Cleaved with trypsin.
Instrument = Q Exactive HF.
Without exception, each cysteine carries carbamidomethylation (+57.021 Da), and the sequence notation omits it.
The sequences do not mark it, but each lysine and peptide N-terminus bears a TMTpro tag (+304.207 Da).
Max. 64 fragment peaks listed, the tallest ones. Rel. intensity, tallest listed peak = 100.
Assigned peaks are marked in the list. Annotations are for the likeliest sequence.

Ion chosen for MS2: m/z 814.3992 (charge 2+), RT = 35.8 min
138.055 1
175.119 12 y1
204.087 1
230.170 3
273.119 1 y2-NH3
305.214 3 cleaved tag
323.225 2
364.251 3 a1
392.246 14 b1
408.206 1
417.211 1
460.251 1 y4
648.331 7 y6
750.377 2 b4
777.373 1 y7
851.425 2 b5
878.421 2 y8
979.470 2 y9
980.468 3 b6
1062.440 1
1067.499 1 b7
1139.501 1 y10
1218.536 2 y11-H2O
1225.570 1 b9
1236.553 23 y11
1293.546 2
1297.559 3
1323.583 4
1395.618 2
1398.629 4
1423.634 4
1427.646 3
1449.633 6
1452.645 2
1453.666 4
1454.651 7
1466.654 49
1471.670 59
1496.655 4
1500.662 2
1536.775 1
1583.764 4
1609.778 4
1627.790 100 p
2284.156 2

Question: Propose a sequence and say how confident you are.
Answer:
  SPCTTESTGLDR: 0.99

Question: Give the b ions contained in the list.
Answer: b1, b4, b5, b6, b7 and b9.

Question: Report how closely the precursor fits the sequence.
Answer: Using the theoretical m/z of 814.3995, one obtains an error of -0.3 ppm.